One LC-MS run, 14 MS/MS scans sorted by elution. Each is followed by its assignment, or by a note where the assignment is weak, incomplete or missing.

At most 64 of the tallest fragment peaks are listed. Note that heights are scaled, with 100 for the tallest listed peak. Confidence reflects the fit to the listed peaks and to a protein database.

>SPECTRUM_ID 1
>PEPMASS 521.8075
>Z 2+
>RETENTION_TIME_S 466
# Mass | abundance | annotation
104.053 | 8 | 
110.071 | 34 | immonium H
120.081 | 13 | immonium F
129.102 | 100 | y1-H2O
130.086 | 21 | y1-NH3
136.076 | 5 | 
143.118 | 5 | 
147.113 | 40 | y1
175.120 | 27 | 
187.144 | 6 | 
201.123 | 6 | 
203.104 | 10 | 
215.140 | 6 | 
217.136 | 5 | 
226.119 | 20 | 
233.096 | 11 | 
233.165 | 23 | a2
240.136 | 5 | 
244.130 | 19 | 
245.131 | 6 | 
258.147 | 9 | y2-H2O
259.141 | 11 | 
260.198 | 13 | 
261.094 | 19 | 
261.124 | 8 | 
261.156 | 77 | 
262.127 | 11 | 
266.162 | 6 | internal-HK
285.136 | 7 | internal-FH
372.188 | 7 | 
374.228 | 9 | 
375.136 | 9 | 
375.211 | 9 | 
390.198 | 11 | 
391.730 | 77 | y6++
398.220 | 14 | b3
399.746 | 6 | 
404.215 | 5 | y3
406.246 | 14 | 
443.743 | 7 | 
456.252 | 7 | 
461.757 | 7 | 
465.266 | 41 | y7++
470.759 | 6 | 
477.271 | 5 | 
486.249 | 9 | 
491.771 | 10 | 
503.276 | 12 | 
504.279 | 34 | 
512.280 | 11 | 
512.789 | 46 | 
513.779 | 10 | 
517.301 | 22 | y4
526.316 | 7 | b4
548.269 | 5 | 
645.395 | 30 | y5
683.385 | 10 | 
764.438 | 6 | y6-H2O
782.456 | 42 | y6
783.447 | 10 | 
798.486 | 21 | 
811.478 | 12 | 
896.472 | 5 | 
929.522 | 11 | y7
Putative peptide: IFHKIQEK
Estimated confidence: secure
Elemental formula: C49H79N13O12
Precursor error: +3.2 ppm
Intensity explained: 47%
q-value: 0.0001

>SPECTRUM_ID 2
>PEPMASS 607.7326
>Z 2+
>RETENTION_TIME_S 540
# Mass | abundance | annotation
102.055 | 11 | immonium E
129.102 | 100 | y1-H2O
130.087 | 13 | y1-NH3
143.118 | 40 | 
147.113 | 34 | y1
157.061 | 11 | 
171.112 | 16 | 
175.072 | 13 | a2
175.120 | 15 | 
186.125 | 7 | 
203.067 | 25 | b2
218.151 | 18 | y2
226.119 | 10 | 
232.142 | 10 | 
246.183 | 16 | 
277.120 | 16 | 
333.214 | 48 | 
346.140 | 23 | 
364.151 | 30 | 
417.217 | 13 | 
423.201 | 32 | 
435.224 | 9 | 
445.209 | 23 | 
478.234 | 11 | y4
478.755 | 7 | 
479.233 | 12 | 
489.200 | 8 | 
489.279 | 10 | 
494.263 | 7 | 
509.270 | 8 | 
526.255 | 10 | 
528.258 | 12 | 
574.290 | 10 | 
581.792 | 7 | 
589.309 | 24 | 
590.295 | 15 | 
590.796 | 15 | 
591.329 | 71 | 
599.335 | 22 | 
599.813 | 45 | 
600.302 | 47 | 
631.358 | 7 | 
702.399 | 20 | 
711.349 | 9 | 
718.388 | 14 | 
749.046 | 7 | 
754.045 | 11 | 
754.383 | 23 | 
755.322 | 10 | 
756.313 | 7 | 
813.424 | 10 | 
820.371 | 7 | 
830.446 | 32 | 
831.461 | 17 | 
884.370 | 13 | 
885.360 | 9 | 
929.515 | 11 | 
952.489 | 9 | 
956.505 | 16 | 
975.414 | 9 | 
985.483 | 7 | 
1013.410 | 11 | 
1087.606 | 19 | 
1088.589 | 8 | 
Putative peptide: SDEEM(+15.99)EEMAK
Estimated confidence: probable
Elemental formula: C46H75N11O23S2
Precursor error: +2.3 ppm
Intensity explained: 19%
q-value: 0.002
Probably co-isolated: KGTVQLTANQR [z=2] - y1 175.120, b2 186.125, y3 417.217, y5 589.309, y7 830.446, y8 929.515

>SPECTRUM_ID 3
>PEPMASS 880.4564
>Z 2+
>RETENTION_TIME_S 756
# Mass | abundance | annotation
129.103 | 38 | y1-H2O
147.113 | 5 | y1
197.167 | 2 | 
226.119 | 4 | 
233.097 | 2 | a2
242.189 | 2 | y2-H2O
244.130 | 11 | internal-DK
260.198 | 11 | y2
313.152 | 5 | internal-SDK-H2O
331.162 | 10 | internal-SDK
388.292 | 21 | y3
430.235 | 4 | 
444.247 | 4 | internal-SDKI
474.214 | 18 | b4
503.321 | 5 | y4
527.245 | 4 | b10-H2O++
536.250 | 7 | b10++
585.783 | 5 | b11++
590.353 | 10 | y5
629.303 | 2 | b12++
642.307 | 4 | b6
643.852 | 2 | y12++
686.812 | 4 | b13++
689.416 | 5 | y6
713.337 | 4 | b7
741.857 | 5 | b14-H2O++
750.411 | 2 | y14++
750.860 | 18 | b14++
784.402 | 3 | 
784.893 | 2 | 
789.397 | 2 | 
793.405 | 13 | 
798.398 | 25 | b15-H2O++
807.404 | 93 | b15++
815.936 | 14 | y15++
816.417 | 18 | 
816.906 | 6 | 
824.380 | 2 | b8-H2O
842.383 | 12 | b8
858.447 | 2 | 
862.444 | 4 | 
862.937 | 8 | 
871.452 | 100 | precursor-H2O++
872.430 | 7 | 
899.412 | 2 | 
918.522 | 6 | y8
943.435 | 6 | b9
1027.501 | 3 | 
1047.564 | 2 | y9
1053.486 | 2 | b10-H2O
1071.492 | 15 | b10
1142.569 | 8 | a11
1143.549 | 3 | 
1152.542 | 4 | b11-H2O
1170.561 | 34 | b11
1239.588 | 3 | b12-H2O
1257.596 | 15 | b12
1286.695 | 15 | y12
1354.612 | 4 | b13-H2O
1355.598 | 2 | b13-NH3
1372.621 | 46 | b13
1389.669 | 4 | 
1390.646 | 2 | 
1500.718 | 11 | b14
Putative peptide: EMGRPAAETQVSDKIK
Estimated confidence: secure
Elemental formula: C73H126N22O26S
Precursor error: +2.7 ppm
Intensity explained: 87%
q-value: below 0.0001

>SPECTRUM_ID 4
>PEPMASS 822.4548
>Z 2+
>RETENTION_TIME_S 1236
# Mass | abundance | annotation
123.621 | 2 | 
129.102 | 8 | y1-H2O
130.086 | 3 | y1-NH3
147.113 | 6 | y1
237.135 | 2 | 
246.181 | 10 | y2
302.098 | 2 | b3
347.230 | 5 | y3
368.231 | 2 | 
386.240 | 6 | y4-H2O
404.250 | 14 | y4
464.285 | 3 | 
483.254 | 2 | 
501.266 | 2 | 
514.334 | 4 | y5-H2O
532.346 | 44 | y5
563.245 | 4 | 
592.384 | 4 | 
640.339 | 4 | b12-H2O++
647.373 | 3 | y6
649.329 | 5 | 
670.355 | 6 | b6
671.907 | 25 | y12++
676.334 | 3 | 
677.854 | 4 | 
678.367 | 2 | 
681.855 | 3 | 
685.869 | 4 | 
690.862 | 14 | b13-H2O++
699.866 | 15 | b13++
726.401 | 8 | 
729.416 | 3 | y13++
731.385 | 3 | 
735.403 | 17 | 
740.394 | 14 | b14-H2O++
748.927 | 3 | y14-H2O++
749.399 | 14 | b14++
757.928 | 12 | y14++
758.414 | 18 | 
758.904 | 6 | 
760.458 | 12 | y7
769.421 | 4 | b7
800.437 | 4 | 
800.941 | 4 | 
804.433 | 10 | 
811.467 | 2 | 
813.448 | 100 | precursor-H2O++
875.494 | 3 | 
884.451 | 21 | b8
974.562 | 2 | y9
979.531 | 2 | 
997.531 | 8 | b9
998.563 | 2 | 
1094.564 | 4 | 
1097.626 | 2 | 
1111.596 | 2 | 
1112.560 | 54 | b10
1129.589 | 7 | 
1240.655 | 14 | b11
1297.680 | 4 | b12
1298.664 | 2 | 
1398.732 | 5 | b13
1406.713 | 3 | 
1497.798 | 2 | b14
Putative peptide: EGDVLRVDLDKGTVK
Estimated confidence: secure
Elemental formula: C70H122N20O25
Precursor error: +3.7 ppm
Intensity explained: 76%
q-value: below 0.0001

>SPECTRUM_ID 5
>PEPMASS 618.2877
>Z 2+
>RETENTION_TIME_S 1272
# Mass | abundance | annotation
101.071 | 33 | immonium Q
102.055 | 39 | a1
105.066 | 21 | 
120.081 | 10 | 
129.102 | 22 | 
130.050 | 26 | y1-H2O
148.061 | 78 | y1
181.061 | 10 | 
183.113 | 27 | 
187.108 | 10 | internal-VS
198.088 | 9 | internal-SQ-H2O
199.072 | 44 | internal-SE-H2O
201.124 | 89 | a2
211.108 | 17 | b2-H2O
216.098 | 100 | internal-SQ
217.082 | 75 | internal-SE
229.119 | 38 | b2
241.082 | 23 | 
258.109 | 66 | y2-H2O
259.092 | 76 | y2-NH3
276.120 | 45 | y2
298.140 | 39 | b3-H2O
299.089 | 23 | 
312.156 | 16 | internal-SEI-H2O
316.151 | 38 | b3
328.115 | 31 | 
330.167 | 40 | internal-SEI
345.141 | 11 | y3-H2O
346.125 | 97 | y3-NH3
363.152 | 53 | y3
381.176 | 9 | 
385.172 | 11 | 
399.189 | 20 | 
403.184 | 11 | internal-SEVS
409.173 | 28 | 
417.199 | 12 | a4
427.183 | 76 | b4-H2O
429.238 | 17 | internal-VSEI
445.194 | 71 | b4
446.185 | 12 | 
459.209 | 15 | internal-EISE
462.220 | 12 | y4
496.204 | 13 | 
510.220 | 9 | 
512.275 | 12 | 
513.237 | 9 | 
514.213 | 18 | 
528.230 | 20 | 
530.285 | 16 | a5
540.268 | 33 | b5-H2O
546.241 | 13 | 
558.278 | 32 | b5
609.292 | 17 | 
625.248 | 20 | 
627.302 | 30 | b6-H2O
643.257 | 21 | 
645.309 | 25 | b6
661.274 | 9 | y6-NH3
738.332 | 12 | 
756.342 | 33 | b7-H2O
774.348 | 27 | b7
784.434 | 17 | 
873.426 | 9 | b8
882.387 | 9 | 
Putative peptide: EVSEISEVSQE
Estimated confidence: secure
Elemental formula: C50H82N12O24
Precursor error: +3.5 ppm
Intensity explained: 77%
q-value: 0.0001

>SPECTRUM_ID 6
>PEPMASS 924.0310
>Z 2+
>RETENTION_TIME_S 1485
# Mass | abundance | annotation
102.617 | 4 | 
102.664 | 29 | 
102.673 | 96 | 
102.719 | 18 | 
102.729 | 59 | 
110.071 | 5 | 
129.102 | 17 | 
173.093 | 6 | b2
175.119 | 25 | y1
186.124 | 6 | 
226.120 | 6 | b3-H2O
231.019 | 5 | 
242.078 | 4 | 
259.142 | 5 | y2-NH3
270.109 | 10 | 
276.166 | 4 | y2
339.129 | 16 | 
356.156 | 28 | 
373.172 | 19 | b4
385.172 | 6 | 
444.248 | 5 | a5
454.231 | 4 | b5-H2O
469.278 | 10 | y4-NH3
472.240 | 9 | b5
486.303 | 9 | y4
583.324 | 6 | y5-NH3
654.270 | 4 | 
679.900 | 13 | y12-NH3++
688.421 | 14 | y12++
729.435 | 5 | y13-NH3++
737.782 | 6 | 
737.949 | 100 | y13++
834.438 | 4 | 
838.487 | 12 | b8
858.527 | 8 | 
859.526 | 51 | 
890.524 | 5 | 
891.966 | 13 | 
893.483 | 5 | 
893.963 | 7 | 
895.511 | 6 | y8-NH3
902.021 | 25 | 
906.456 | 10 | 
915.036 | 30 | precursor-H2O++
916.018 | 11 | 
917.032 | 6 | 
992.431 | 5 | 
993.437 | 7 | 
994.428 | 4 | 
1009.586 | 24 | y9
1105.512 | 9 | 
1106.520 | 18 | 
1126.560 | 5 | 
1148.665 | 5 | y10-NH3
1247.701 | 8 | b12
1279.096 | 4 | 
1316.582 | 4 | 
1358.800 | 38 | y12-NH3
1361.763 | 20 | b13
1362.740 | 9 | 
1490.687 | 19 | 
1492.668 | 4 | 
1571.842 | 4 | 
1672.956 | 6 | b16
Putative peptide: ATAEVPLRPNVVNPITR
Estimated confidence: secure
Elemental formula: C81H139N25O24
Precursor error: +2.7 ppm
Intensity explained: 42%
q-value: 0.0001

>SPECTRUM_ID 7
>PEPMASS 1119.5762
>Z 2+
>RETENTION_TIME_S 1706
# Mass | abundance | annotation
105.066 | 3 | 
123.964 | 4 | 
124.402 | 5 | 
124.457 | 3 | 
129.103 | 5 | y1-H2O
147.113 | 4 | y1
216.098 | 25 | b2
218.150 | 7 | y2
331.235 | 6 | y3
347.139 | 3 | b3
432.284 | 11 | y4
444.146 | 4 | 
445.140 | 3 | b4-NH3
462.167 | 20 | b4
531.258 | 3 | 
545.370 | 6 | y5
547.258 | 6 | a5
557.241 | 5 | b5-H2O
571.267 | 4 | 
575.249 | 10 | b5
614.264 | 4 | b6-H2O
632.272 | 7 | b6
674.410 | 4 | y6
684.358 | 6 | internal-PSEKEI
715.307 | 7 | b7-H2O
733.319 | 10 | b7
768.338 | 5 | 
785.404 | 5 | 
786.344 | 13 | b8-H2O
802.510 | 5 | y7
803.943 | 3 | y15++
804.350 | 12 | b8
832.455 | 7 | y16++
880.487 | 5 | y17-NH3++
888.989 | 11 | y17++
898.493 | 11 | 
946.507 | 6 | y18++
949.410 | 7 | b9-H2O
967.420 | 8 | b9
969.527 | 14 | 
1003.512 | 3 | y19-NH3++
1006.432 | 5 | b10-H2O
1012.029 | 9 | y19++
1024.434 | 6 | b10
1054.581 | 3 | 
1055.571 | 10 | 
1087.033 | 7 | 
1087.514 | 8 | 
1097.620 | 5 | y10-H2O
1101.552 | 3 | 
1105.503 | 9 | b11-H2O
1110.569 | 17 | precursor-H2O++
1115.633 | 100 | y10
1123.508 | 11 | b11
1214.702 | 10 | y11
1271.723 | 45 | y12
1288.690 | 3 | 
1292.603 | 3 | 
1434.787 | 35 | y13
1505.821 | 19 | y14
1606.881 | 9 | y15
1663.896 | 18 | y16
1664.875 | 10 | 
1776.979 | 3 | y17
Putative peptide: SQMDLGTAYGVPSEKEITLAK
Estimated confidence: secure
Elemental formula: C97H160N24O34S
Precursor error: +5.8 ppm
Intensity explained: 83%
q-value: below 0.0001

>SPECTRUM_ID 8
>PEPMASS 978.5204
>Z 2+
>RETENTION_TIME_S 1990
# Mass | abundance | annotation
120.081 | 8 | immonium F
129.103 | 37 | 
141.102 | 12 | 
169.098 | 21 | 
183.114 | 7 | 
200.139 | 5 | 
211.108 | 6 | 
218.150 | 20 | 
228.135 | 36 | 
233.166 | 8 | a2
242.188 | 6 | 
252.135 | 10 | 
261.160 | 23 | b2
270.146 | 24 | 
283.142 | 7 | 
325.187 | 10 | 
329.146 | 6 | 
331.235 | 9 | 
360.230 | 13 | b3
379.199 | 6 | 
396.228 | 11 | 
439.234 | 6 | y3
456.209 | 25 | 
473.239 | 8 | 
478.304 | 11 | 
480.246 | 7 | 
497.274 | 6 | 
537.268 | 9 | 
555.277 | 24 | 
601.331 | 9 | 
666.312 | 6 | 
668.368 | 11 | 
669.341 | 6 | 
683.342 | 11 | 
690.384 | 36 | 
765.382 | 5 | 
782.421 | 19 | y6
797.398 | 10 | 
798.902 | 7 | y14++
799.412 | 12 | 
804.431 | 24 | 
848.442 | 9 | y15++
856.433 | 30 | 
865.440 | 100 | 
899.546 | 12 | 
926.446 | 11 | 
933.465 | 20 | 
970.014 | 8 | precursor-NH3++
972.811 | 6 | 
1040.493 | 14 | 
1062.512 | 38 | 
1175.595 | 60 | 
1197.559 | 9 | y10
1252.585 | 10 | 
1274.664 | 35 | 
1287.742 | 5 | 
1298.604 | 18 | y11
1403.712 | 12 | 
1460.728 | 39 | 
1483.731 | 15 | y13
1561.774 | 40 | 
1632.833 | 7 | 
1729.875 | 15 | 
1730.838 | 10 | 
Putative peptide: FLVLGKTDEGNPFVTYR
Estimated confidence: probable
Elemental formula: C91H138N22O26
Precursor error: +5.6 ppm
Intensity explained: 13%
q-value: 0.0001

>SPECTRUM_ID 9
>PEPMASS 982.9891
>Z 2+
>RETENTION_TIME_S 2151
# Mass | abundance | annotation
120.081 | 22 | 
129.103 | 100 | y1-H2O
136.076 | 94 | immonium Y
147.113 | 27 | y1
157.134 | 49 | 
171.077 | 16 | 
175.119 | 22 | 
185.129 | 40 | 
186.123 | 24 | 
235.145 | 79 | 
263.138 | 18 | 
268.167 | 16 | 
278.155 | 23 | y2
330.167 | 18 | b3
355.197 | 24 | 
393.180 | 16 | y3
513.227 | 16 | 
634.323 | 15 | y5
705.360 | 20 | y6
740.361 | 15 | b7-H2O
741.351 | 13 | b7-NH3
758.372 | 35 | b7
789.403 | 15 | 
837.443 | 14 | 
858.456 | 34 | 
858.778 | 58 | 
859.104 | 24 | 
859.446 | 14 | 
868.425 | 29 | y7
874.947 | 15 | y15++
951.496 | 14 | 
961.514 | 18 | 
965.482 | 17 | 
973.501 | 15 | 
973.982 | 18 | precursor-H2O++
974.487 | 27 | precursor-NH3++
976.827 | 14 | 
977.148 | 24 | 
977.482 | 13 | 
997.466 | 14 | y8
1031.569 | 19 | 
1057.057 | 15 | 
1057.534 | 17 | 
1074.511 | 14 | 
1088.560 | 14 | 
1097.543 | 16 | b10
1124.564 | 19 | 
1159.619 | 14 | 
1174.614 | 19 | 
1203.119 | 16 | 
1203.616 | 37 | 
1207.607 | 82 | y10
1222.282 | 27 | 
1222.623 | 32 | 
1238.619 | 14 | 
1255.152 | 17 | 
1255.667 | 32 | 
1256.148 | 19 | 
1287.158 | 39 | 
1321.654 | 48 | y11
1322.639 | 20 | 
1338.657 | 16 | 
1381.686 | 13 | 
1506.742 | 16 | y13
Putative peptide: TDLEGKNPLEYALQDMK
Estimated confidence: secure
Elemental formula: C85H137N21O30S
Precursor error: +3.8 ppm
Intensity explained: 39%
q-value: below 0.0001

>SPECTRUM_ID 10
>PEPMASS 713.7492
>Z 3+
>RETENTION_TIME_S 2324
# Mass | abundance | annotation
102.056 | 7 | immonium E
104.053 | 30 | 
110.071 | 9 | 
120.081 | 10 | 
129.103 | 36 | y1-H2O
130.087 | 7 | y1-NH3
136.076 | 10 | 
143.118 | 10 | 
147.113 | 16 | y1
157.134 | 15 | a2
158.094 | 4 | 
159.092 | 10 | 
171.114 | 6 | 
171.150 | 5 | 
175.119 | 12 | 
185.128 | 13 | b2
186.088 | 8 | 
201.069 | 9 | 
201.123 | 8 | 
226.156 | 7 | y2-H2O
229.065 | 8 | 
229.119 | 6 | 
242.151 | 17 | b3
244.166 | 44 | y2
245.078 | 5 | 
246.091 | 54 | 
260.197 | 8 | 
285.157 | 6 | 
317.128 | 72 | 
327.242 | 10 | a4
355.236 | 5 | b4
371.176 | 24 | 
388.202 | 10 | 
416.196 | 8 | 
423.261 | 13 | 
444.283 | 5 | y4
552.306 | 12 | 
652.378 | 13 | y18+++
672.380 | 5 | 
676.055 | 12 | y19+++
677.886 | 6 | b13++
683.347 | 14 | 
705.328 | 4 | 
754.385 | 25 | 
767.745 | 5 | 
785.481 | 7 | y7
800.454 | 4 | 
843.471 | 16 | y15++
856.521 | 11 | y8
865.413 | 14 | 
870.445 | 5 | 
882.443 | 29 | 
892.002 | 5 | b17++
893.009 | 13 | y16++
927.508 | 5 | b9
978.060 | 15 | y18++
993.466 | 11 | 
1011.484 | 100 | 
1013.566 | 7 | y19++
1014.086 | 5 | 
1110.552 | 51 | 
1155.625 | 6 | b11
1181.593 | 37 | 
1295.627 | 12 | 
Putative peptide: LAGLVSKEEVEKALLDSIPK
Estimated confidence: uncertain
Other contenders: LAGIVSKEEVEKALLDSIPK, uncertain
Probably co-isolated: MNAVEQAMEYIK [z=2] - b2 246.091, y2 260.197, b3 317.128, b4 416.196, y3 423.261, y4 552.306, y5 683.347, y6 754.385, y7 882.443, y8 1011.484, y9 1110.552, y10 1181.593, y11 1295.627

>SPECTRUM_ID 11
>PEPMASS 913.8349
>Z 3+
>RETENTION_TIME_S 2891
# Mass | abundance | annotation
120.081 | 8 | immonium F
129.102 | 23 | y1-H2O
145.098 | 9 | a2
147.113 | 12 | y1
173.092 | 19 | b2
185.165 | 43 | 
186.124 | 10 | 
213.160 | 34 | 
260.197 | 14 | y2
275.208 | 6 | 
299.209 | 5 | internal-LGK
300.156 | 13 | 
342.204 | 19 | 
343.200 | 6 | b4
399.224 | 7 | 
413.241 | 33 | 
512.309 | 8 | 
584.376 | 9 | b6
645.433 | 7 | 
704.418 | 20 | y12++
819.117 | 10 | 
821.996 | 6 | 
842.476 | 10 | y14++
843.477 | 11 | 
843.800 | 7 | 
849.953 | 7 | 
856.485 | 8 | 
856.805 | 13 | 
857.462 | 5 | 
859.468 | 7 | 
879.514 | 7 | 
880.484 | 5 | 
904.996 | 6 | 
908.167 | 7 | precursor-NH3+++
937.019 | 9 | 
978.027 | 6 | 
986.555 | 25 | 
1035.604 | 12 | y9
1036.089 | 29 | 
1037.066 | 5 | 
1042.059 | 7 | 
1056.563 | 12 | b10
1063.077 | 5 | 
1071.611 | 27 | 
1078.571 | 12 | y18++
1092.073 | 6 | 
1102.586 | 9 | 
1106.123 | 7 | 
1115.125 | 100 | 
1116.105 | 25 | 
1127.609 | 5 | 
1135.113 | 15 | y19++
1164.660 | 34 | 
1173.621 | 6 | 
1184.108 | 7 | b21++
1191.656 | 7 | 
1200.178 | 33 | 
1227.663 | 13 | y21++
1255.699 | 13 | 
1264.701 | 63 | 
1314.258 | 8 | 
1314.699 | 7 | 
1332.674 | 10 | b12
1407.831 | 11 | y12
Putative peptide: TALGKIDEIDFEPFKDYLSLAIIK
Estimated confidence: probable
Elemental formula: C129H203N27O38
Precursor error: +1.7 ppm
Intensity explained: 25%
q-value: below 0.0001

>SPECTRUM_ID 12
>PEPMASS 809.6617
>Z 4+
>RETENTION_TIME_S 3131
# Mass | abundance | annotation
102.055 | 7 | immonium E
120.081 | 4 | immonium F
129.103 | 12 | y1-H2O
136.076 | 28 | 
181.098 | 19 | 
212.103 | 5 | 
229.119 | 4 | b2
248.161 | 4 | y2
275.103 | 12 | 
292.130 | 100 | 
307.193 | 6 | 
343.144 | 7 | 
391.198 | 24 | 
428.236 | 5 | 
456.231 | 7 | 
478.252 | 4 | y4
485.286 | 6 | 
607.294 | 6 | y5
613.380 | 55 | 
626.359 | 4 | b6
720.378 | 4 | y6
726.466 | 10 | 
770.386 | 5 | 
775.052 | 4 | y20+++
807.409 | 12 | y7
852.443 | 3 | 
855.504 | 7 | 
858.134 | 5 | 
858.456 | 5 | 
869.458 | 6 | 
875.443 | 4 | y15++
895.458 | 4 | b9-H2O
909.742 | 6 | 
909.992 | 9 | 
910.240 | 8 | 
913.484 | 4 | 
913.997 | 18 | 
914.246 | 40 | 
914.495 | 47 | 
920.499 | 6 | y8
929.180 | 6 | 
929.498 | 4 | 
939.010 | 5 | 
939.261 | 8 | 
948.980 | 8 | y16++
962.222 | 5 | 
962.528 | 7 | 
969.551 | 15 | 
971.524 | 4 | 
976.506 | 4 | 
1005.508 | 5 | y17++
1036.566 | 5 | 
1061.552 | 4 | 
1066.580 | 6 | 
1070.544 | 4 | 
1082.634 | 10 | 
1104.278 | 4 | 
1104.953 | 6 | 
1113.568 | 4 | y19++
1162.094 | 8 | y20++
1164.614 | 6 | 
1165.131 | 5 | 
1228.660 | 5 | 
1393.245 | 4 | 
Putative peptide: LDIANVEGTPSEIFNDTEKELLSIETETK
Estimated confidence: probable
Elemental formula: C140H227N33O54
Precursor error: +4.5 ppm
Intensity explained: 15%
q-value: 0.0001
Probably co-isolated: YQVPGGMLSNLVSQLKEQGALDKFEEVLNEIPNVRK [z=5] - b2 292.130, b3 391.198, y5 613.380, y6 726.466, y7 855.504, y8 969.551, y9 1082.634

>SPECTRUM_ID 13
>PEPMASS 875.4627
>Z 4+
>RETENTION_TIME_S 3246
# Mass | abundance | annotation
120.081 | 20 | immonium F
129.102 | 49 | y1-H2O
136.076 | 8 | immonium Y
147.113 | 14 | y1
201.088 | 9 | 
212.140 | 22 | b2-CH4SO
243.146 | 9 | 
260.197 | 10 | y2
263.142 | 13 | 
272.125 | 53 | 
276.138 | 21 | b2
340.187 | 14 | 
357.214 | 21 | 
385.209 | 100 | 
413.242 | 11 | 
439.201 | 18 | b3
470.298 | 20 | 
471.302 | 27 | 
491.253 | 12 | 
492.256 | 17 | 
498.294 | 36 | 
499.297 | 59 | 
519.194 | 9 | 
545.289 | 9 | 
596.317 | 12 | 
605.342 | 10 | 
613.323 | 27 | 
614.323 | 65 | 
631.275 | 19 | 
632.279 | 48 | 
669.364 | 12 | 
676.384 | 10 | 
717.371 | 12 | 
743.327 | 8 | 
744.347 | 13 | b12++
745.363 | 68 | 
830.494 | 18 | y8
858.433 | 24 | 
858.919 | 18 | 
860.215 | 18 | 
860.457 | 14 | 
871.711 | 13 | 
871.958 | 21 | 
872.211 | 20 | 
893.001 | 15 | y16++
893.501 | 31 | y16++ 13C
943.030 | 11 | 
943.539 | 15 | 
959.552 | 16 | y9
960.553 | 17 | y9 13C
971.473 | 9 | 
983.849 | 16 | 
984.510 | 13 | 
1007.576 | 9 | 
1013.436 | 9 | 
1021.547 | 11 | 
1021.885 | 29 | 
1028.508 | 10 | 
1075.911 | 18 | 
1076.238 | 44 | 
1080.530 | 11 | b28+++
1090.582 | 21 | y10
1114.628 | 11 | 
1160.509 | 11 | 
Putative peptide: M(+15.99)KYLTDDEFINTKVPEIINKMESELGALIK
Estimated confidence: probable
Elemental formula: C156H256N36O50S2
Precursor error: +5.1 ppm
Intensity explained: 22%
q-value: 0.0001

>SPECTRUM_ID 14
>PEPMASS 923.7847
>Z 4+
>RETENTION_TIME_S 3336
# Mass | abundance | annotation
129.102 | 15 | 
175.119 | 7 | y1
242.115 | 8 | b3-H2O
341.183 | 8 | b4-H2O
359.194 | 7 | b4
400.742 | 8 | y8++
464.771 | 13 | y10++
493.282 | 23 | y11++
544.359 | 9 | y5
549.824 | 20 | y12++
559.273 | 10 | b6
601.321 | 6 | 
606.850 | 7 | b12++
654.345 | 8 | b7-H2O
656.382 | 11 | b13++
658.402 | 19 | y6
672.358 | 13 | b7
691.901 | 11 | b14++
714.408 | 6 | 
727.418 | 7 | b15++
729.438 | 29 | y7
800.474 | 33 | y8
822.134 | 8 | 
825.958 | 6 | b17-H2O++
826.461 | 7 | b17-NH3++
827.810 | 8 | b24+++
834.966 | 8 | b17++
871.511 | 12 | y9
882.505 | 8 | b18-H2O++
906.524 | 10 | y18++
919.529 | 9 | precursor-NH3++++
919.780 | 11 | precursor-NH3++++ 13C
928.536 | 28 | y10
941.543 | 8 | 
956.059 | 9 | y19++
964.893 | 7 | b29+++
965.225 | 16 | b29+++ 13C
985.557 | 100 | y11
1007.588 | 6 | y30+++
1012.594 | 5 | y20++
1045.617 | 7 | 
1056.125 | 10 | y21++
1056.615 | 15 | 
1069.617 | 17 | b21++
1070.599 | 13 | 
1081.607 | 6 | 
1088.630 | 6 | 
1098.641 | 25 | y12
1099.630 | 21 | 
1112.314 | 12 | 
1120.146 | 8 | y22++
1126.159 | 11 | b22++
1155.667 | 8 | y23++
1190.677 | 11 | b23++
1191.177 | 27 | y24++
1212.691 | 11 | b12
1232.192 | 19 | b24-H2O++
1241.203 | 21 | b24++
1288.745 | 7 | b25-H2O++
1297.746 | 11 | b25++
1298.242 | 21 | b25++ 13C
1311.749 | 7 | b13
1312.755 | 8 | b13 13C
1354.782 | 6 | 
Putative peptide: ASTVAEIKPTTLVAAQSLVKELETLIGGAAANGAIKR
Estimated confidence: secure
Elemental formula: C162H283N45O52
Precursor error: +5.8 ppm
Intensity explained: 85%
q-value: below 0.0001

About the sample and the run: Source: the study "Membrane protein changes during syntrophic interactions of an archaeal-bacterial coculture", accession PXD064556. Species in the dataset: Nitratidesulfovibrio vulgaris str. Hildenborough and Methanococcus maripaludis S2. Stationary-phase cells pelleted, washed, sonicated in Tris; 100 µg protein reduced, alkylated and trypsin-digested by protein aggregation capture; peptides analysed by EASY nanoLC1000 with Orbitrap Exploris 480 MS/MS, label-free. Recorded for this sample: treatment: monoculture; material: whole cells; medium: CCMA medium, anaerobic, 37 °C; time: stationary phase. The proteins underwent trypsin digestion. Precursors were fragmented using HCD; instrument: Orbitrap Exploris 480.